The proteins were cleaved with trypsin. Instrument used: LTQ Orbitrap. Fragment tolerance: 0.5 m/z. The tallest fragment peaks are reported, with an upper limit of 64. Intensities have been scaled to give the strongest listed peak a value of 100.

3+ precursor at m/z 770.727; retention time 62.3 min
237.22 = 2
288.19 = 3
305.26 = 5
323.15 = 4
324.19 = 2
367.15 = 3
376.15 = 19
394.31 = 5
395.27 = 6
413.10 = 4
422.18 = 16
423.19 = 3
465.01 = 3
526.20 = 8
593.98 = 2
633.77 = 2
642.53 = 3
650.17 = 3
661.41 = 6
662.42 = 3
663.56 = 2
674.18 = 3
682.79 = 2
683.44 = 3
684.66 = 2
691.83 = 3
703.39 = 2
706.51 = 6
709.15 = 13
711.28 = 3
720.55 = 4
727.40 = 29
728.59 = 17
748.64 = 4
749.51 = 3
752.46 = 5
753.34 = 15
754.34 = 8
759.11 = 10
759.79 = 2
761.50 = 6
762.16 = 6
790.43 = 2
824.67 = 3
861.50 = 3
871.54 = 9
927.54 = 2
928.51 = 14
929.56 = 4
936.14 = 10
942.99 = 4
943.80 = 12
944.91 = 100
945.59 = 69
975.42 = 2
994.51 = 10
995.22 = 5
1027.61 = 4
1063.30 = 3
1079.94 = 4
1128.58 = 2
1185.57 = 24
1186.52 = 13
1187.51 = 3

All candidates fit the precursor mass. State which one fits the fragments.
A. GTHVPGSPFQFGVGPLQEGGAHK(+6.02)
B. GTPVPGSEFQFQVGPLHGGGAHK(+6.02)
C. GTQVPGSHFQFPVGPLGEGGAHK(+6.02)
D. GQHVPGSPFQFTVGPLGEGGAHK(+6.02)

D, GQHVPGSPFQFTVGPLGEGGAHK(+6.02).

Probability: 99%
Labelled peaks: 305.26 is b(3)-H2O, 323.15 is b(3), 422.18 is b(4), 423.19 is b(4) M+1, 642.53 is b(12)++, 661.41 is y(7), 662.42 is y(7) M+1, 691.83 is b(13)++, 709.15 is y(21)+++, 824.67 is y(16)++, 871.54 is y(9), 928.51 is y(10), 929.56 is y(10) M+1, 936.14 is y(19)-H2O++, 944.91 is y(19)++, 994.51 is y(20)++, 1027.61 is y(11), 1063.30 is y(21)++, 1128.58 is y(12)